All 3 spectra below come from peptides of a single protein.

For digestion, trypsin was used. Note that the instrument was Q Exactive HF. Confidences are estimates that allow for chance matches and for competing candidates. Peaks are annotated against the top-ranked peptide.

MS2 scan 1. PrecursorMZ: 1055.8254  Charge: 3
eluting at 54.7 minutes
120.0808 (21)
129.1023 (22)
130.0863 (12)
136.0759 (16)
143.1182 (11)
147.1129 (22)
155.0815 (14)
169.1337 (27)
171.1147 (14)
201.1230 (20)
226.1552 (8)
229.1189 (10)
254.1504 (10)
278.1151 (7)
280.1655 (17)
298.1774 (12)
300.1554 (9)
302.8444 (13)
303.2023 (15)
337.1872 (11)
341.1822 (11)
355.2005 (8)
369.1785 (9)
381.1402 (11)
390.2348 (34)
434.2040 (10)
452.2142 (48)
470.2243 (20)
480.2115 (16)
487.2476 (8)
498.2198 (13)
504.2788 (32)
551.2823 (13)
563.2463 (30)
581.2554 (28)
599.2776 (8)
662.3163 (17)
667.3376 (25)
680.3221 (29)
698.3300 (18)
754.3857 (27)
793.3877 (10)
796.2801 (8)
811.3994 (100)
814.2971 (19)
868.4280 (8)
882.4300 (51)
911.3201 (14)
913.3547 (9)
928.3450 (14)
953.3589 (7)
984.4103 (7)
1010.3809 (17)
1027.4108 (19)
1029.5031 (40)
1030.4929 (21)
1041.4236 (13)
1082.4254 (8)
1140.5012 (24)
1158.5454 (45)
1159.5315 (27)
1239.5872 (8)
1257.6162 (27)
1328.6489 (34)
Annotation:
147.11 y1
303.20 y3
390.23 y4
504.28 y5
667.34 y6
754.39 y7
811.40 y8
882.43 y9
1029.50 y10
1158.55 y11
1257.62 y12
1328.65 y13
498.22 b5
599.28 b6
698.33 b7
868.43 b9
129.10 y1-H2O
130.09 y1-NH3
487.25 y5-NH3
369.18 y7-NH3²⁺
793.39 y8-H2O
1239.59 y12-H2O
1140.50 y24-H2O²⁺
381.14 b4-H2O
480.21 b5-H2O
581.26 b6-H2O
680.32 b7-H2O
470.22 a5
143.12 int. IG-CO
155.08 int. GP
171.11 int. IG
201.12 int. VT
229.12 int. VE
254.15 int. GPV
278.12 int. YN
280.17 int. PVT-H2O
298.18 int. PVT
300.16 int. AVE
355.20 int. GPVT
120.08 imm F
136.08 imm Y
Candidate: EDGPVTVIGGPSGDDGGNNVAVEFAGSYNSGVK
Match confidence: very strong

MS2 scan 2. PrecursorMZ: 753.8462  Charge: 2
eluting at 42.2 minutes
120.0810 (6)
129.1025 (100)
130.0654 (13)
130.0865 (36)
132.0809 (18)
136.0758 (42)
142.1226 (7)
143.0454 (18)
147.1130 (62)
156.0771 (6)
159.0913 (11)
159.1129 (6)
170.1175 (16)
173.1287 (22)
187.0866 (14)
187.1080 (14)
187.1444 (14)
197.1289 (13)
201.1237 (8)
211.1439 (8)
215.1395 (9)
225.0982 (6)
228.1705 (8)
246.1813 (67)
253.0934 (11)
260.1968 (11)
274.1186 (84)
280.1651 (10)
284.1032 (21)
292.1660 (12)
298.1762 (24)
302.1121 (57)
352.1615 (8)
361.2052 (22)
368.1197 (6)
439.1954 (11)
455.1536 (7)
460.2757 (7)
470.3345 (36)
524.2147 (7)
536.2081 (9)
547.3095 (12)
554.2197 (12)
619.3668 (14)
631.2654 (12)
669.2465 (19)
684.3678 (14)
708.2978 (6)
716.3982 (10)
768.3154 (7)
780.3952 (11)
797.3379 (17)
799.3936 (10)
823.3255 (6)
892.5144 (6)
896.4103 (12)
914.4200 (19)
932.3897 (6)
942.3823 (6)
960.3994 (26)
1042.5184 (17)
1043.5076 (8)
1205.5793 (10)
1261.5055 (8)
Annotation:
147.11 y1
246.18 y2
361.21 y3
460.28 y4
547.31 y5
684.37 y6
799.39 y7
914.42 y8
1042.52 y9
1205.58 y10
302.11 b2
708.30 b5
823.33 b6
524.21 b8²⁺
1261.51 b10
631.27 b10²⁺
129.10 y1-H2O
130.09 y1-NH3
228.17 y2-H2O
896.41 y8-H2O
284.10 b2-H2O
942.38 b7-H2O
274.12 a2
159.11 int. SV-CO
187.11 int. SV
225.10 int. HS
253.09 int. DH
292.17 int. YK
368.12 int. DDH
439.20 int. DHSV
455.15 int. DDHS
136.08 imm Y
159.09 imm W
Candidate: DWYKDDHSVDVK
Match confidence: very strong

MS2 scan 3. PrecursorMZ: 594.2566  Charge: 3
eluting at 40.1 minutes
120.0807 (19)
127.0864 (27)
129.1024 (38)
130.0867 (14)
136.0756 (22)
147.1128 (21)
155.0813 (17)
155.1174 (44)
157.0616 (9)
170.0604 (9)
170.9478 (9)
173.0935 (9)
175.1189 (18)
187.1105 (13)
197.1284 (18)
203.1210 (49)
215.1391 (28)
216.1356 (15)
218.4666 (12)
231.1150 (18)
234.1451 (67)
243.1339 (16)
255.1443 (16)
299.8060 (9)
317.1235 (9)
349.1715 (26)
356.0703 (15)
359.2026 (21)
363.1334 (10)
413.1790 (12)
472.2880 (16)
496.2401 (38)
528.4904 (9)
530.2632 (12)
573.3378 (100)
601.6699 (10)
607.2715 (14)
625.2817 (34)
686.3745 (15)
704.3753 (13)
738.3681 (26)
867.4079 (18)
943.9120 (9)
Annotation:
147.11 y1
234.15 y2
349.17 y3
496.24 y4
625.28 y5
738.37 y6
867.41 y7
155.08 b2
413.18 b5
129.10 y1-H2O
130.09 y1-NH3
216.14 y2-H2O
607.27 y5-H2O
127.09 a2
120.08 imm F
Candidate: GPSGNDGGNSAEIEFDSK
Match confidence: very strong

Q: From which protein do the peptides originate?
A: GPI anchored protein, putative (AFUA_4G09600, Q4WPK6, Aspergillus fumigatus).

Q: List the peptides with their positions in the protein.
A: EDGPVTVIGGPSGDDGGNNVAVEFAGSYNSGVK (27-59), DWYKDDHSVDVK (369-380), GPSGNDGGNSAEIEFDSK (505-522).

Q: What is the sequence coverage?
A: 63/980 residues (6%).